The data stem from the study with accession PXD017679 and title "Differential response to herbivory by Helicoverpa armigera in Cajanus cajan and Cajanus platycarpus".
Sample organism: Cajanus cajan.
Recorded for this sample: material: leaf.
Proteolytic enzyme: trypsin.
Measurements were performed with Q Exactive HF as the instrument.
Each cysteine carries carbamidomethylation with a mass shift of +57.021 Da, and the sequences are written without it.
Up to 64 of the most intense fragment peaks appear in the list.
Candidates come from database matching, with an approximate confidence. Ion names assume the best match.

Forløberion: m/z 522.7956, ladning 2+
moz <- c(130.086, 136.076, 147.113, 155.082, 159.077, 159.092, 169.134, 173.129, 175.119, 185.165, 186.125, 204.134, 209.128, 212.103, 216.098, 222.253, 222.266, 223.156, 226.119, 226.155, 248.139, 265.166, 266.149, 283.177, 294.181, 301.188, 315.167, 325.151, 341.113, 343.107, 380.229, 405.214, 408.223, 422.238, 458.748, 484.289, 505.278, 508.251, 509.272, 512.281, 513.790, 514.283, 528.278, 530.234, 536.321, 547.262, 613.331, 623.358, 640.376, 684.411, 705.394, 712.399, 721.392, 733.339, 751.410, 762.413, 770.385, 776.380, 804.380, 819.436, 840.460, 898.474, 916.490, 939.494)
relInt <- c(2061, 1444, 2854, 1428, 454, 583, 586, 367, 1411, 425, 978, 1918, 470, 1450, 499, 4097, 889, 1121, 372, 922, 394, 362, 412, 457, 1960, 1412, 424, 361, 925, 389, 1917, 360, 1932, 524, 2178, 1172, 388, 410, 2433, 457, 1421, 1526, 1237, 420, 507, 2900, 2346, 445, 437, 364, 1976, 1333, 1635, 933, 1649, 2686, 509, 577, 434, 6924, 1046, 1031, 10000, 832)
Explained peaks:
130.086 → y1-NH3
147.113 → y1
155.082 → internal PG
209.128 → b2-NH3
212.103 → internal PGG
216.098 → internal SQ
226.155 → b2
265.166 → b3-H2O
266.149 → b3-NH3
283.177 → b3
294.181 → y2
315.167 → internal VSQ
405.214 → y3-NH3
408.223 → internal PGGPV
422.238 → y3
458.748 → y9²⁺
509.272 → y4
513.790 → precursor-H2O²⁺
514.283 → precursor-NH3²⁺
536.321 → b6
705.394 → y6
751.410 → b8
762.413 → y7
819.436 → y8
898.474 → b9
916.490 → y9
Best match: KPGGPVSQFK
Match confidence: 99%
Not ruled out: nothing close
Mods: none
Calculated monoisotopic mass: 1043.5764 Da
Backbone bonds with an ion: 8 of 9
Taxon: Cajanus cajan